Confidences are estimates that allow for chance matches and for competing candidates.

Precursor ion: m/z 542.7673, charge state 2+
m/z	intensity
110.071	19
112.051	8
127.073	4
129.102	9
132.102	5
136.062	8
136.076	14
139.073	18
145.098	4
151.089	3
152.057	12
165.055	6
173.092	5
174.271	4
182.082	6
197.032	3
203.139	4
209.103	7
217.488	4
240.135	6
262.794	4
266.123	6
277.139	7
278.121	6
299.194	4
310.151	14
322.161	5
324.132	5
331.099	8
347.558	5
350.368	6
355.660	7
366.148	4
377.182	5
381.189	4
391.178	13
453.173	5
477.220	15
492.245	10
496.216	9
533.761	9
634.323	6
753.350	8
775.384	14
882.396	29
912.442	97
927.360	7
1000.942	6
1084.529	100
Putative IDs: {"TAHADEKEAL": "99%"}
Formula: C45H73N13O18 | Theoretical neutral mass: 1083.5197 Da | Precursor mass error: +0.4 ppm | Matched intensity: 65% | Protein: Macrophage colony-stimulating factor 1 receptor (CSF1R, P07333) | Taxon: Homo sapiens | Neutral mass: 1083.520 Da | Residues the ladder does not order: E6-K7
Peaks accounted for:
m/z 110.071: imm. H
m/z 132.102: y1
m/z 145.098: a2
m/z 173.092: b2
m/z 203.139: y2
m/z 209.103: internal-AH
m/z 310.151: b3
m/z 324.132: internal-HAD
m/z 377.182: b7++
m/z 381.189: b4
m/z 453.173: internal-HADE
m/z 477.220: b9++
m/z 492.245: y9++
m/z 496.216: b5
m/z 533.761: precursor-H2O++
m/z 753.350: b7
m/z 775.384: y7
m/z 882.396: b8
m/z 912.442: y8
m/z 1084.529: precursor

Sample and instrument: Species: Homo sapiens. The sample: material: primary tumor tissue (rectum); clinical group: rectum adenocarcinoma; extract: HLA class I peptides (W6/32 immunoprecipitation). Which protease was used? None; the peptides were measured undigested. Mass spectrometer: Orbitrap Ascend.